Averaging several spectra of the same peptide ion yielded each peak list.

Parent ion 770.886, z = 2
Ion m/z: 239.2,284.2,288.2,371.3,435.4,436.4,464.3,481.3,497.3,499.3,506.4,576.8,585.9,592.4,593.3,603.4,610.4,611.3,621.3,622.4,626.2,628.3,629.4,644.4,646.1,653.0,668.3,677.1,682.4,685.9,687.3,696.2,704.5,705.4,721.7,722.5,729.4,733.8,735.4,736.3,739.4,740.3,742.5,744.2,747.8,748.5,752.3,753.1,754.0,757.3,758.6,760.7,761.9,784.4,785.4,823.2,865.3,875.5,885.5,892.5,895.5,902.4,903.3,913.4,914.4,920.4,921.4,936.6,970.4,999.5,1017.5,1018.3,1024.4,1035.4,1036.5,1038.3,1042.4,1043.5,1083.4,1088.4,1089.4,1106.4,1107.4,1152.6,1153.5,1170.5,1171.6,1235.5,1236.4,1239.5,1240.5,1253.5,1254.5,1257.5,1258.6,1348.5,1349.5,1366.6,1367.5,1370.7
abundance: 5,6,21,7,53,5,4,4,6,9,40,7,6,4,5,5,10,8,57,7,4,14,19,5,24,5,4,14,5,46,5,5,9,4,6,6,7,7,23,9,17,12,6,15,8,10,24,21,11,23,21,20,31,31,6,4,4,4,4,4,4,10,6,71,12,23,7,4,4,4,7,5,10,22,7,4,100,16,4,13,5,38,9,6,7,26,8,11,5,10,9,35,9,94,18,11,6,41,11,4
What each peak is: 1042.4 -> y8 | 1257.5 -> y10 | 913.4 -> y7 | 621.3 -> y5 | 435.4 -> y3 | 685.9 -> y11^2+ | 1366.6 -> b12 | 506.4 -> y4 | 1106.4 -> b10 | 1253.5 -> b11 | 761.9 -> precursor-H2O^2+ | 784.4 -> y6 | 1170.5 -> y9 | 757.3 -> b7 | 920.4 -> b8 | 1035.4 -> b9 | 288.2 -> y2 | 629.4 -> y10^2+ | 1258.6 -> y10 M+1 | 739.4 -> b7-H2O | 1043.5 -> y8 M+1 | 628.3 -> b6 | 1088.4 -> b10-H2O | 914.4 -> y7 M+1 | 1367.5 -> b12 M+1 | 1235.5 -> b11-H2O | 902.4 -> b8-H2O | 1024.4 -> y8-H2O | 1239.5 -> y10-H2O | 499.3 -> b5 | 1254.5 -> b11 M+1 | 1107.4 -> b10 M+1 | 1171.6 -> y9 M+1 | 622.4 -> y5 M+1 | 371.3 -> b4 | 1017.5 -> b9-H2O | 1153.5 -> y9-NH3 | 1036.5 -> b9 M+1 | 921.4 -> b8 M+1 | 284.2 -> b3 | 585.9 -> y9^2+ | 785.4 -> y6 M+1 | 742.5 -> y12^2+ | 436.4 -> y3 M+1 | 1236.4 -> b11-H2O M+1 | 481.3 -> b5-H2O | 1370.7 -> y11
Candidates, best first: {"GLISQEEYDAFIR": 0.99}
Elemental formula: C69H105N17O23; Intensity explained: 70%; Backbone bonds with an ion: 12 of 12; Taxon: Schizosaccharomyces pombe

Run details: This one is from Schizosaccharomyces pombe. Fragmented by CID. Fragment tolerance: 0.5 m/z.